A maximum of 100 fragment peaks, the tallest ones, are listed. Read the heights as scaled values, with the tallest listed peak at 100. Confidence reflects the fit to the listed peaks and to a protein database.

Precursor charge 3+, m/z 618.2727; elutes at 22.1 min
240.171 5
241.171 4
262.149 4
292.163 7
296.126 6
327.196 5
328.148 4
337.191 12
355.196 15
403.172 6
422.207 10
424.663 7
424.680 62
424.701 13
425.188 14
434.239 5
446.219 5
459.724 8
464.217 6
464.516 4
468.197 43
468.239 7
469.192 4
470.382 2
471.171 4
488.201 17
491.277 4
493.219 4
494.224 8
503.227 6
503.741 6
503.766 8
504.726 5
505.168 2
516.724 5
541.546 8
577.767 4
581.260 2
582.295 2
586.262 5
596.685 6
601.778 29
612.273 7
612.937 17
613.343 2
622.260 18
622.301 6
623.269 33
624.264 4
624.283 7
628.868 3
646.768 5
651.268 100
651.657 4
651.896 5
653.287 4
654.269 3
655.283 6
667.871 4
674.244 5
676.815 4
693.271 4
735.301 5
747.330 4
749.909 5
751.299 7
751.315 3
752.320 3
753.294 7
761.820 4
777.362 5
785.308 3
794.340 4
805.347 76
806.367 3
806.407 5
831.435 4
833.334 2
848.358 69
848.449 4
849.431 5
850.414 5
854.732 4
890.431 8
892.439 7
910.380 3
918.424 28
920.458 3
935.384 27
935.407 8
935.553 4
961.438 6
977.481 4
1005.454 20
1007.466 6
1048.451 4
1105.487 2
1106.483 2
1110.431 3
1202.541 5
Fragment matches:
- y_2 +SR, 262.149
- y_4 +C[Carbamidomethyl]A, 493.219
- y_5 +E, 622.260
- y_6 +E, 751.299
- y_7 +P, 848.358
- y_7^2, 424.680
- y_8 +S, 935.384
- y_8^2, 468.197
- y_10 +GI, 1105.487
- y_11 +P, 1202.541
- y_11^2, 601.778
- b_4, 488.201
- b_5 +Y, 651.268
- b_7 +PG, 805.347
- b_7^2, 403.172
- b_8 +I, 918.424
- b_8^2, 459.724
- b_9 +S, 1005.454
- b_9^2, 503.227
- b_4-17, 471.171
- b_9-18^2, 494.224
- a_5, 623.269
- a_8, 890.431
- p-18^3, 612.273
- internal PGIS, 355.196
- internal PEEC[Carbamidomethyl]AS, 674.244
- y_10 iso1, 1106.483
Proposed sequence: RNC[Carbamidomethyl]GYPGISPEEC[Carbamidomethyl]ASR (prob. 99%)
Formula: C74H117N25O27S2; Calculated monoisotopic mass: 1851.7992 Da; Error: -1.6 ppm; Intensity explained: 62%; Taxon: Homo sapiens; Neutral mass: 1851.796 Da; Order not shown by the fragments: R1-G4, C13-A14, S15-R16

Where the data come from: Organisms in this study: Homo sapiens and Sus scrofa domesticus. Digestion: trypsin. Instrument | Bruker Daltonics timsTOF series.